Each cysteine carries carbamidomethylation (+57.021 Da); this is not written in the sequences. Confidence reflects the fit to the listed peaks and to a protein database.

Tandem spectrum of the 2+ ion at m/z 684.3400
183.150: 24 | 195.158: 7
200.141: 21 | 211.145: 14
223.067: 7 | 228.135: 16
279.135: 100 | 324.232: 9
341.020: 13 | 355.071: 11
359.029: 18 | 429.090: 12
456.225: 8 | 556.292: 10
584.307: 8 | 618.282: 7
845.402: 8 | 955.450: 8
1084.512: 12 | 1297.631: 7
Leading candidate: NILNEFNIMPY (confidence 0.85)
Formula: C63H94N14O18S
Mass error: +4.6 ppm
Matched intensity: 51%
Backbone bonds with an ion: 4 of 10
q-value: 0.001
Fragment ions: 279.135 -> y2, 200.141 -> a2, 228.135 -> b2, 845.402 -> b7, 456.225 -> int. NIMP, 584.307 -> b5

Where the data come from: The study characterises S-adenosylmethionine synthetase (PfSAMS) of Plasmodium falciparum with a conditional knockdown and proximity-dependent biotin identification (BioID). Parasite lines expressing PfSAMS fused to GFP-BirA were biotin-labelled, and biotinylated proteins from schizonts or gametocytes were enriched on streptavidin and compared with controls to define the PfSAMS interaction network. Conditions of this sample: organism: Plasmodium falciparum; strain: NF54; extract: streptavidin pull-down of biotinylated proteins; method: nanoLC-MS/MS Orbitrap Exploris 480 DDA positive mode. Digestion of the proteins employed trypsin. Spectra were acquired by HCD fragmentation.